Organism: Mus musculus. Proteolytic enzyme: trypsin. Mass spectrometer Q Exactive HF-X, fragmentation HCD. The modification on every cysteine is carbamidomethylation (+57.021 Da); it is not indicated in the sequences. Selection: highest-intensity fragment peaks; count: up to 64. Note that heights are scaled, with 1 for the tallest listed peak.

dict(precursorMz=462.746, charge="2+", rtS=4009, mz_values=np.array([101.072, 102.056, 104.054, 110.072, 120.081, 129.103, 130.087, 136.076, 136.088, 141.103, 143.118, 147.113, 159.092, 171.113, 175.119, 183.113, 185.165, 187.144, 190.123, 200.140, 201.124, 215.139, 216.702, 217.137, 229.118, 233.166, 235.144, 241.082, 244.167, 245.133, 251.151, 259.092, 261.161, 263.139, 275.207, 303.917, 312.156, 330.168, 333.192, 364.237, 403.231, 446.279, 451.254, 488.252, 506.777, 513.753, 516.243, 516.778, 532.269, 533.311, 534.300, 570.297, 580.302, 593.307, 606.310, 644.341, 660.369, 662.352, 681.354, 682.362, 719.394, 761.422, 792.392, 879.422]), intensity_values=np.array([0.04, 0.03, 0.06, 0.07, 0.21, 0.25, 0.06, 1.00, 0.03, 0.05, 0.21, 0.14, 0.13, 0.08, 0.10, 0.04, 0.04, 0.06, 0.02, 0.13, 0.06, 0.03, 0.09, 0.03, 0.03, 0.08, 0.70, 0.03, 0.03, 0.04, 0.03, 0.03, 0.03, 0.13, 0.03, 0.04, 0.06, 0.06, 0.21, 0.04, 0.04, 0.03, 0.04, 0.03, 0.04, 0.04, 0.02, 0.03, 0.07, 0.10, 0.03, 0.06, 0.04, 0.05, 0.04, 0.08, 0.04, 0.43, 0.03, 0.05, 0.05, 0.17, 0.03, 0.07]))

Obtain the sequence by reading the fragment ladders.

For the precursor at m/z 462.746 in charge state 2+, the neutral mass is 923.477 Da.

For the y series, read from the C-terminus and start from water plus a proton (19.018):
y1 147.113: +128.095 = K
y2 333.192: +186.079 = W
y3 446.279: +113.087 = L/I
y4 533.311: +87.032 = S
y5 662.352: +129.041 = E
y6 761.422: +99.070 = V
What remains between the final y ion and the whole peptide (MH+)? 163.06 = Y

The spectrum is assigned to YVESLWK, calculated mass 923.475 Da. Caveat: nothing in these steps tells L from I.

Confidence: 99%
Annotated peaks: {"imm(Y)": 136.076, "a2": 235.144, "y5": 662.352, "y1-H2O": 129.103, "y2": 333.192, "y6": 761.422, "y1": 147.113, "imm(W)": 159.092, "b2": 263.139, "y4": 533.311, "y5-H2O": 644.341, "int(SL)": 201.124, "y1-NH3": 130.087, "int(ESL)": 330.168, "int(ESL-H2O)": 312.156, "b2-H2O": 245.133, "int(SL-H2O)": 183.113, "imm(E)": 102.056, "int(VE)": 229.118, "y3": 446.279, "int(ESLW)": 516.243}